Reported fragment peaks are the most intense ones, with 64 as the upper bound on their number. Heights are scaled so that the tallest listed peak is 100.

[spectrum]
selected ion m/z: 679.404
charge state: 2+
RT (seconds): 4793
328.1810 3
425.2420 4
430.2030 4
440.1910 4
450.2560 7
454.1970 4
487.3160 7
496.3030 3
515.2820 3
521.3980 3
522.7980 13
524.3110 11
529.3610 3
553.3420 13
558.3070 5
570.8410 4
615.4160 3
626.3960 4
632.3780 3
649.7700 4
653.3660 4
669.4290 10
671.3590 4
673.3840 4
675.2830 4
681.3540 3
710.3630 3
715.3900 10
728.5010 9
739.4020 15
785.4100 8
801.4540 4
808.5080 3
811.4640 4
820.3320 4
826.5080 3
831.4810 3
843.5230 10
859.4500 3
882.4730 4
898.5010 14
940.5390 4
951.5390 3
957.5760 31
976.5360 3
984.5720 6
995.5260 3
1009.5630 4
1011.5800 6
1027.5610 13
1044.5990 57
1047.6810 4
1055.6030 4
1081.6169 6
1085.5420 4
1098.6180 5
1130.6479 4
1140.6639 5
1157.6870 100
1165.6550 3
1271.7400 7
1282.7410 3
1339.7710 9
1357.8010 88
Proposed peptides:
* SLLSNDLKLNLK: 0.99
Modifications: none; Explained intensity: 60%; Backbone bonds with an ion: 9 of 11; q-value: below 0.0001; Protein's organism: Homo sapiens; Residues the ladder does not order: S1-L2, L11-K12
Ions assigned: y4 at 487.32 | b5 at 515.28 | y9^2+ at 522.80 | y10-17^2+ at 570.84 | y5 at 615.42 | y6 at 728.50 | y7-17 at 826.51 | y7 at 843.52 | y8-17 at 940.54 | y8 at 957.58 | b9 at 984.57 | y9-17 at 1027.56 | y9 at 1044.60 | b10 at 1098.62 | y10-17 at 1140.66 | y10 at 1157.69 | parent at 1357.80

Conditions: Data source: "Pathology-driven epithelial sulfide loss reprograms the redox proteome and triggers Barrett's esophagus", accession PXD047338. The origin of the sample is Homo sapiens. Biopsies lysed in HEN buffer with NBF-Cl; persulfidated proteins enriched (dimedone-based switch) or total proteome after methanol/chloroform precipitation; trypsin digestion, HLB desalting; nanoLC C18 gradient, timsTOF Pro 2 PASEF DDA; PEAKS Online. Sample conditions: material: esophageal biopsy. Protease: trypsin. Mass spectrometer used: timsTOF Pro 2.